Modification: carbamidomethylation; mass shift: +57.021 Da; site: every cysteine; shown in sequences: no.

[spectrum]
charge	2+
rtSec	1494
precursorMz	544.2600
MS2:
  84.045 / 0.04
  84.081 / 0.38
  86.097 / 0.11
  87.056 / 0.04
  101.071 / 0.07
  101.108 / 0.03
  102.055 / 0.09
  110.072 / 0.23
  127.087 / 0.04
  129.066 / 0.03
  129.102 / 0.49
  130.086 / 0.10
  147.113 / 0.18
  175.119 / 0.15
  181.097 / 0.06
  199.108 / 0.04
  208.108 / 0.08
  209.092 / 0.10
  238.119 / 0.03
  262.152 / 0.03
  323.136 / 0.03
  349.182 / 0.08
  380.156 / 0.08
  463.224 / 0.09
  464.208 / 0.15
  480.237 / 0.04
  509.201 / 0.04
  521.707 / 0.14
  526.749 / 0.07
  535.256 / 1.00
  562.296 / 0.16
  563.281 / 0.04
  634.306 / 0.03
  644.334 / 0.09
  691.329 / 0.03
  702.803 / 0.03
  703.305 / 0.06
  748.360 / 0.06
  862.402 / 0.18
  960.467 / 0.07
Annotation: 535.26 precursor-H2O++ | 862.40 y9 | 562.30 y5 | 175.12 y1 | 209.09 b2-NH3 | 463.22 y4 | 208.11 b2-H2O | 349.18 y3 | 380.16 b5-NH3 | 101.07 a1 | 748.36 y7 | 509.20 b6-NH3 | 84.05 immonium Q-NH3 | 480.24 y10++ | 87.06 immonium N | 323.14 b4-NH3 | 691.33 y6 | 262.15 y2
Peptide candidates:
* QPGGGQ[+0.9840]VNSSR (90%)
* QPGGGQVN[+0.9840]SSR (5%)
Too few site-determining ions to place the modification firmly.
Modified residues: deamidation on Q6
Elemental formula: C42H70N16O18
Calculated monoisotopic mass: 1086.5054 Da
Matched intensity: 48%
Bonds covered: 9 of 10
Source protein: mRNA decay activator protein ZFP36L1 (ZFP36L1, Q07352)
Species: Homo sapiens
Precursor neutral mass: 1086.505 Da
Order not fixed by the main ion series: none

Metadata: This one is from Homo sapiens. Experimental condition: material: glioblastoma cell line cells. Acquired with HCD fragmentation.